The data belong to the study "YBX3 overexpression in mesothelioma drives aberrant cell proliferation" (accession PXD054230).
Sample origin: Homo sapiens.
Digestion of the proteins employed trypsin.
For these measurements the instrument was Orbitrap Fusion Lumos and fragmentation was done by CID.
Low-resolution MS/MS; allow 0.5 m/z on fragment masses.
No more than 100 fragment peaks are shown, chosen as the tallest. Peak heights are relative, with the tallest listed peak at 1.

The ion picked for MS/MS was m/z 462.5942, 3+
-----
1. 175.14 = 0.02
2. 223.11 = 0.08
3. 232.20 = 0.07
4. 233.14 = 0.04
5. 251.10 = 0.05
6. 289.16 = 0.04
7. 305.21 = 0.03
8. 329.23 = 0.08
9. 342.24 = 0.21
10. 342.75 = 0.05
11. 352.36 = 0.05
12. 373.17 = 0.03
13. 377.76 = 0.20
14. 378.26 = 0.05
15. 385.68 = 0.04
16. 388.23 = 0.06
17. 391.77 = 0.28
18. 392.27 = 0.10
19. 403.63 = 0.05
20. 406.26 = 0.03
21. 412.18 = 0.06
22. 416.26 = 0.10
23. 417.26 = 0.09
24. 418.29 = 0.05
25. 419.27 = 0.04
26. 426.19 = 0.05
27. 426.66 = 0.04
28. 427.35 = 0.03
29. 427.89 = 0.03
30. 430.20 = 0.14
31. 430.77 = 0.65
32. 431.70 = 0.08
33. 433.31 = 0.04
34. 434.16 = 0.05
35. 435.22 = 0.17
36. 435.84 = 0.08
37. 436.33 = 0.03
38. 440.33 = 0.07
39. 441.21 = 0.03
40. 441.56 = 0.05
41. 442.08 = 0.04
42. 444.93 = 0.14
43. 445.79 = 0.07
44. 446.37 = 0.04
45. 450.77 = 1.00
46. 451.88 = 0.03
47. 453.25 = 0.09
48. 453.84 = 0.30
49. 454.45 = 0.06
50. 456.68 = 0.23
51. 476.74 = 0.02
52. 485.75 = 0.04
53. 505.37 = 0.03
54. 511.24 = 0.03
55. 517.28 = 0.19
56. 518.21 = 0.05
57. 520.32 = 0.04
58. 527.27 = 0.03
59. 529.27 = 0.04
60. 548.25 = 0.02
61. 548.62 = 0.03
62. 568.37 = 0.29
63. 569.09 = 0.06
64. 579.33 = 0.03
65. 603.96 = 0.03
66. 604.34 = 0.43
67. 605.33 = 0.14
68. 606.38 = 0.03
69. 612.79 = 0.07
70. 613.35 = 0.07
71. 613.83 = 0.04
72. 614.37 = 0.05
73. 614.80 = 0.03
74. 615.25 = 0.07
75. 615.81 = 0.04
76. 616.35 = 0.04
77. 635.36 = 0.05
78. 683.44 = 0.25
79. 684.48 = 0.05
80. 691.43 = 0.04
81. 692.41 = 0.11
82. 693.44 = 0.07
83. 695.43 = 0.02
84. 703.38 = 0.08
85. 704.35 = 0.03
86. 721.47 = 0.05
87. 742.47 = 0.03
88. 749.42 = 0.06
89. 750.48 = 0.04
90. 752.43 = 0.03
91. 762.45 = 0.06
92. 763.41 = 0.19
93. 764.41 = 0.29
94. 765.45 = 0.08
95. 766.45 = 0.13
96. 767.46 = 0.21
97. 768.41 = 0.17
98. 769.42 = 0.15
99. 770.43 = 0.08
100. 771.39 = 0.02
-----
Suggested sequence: SYK[TMTpro]VSTSGPR 0.99
Modified residues: a TMTpro tag on K3; Elemental formula: C54[13C]7H101N15[15N]2O19; Error: -2.0 ppm; Share of listed intensity explained: 31%; Cleavages seen: 7 of 9; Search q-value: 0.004; Organism: Homo sapiens; Neutral mass: 1384.761 Da; Stretches of unproven order: S1-Y2, G8-P9
Identified fragments: 175.14 -> y1, 329.23 -> y3, 416.26 -> y4, 517.28 -> y5, 604.34 -> y6, 703.38 -> y7, 568.37 -> y8++, 251.10 -> b2, 683.44 -> b3, 342.24 -> b3++, 391.77 -> b4++, 435.22 -> b5++, 764.41 -> b4-H2O, 456.68 -> precursor-H2O+++, 518.21 -> y5 iso1, 605.33 -> y6 iso1, 684.48 -> b3 iso1, 704.35 -> y7 iso1, 765.45 -> b4-H2O iso1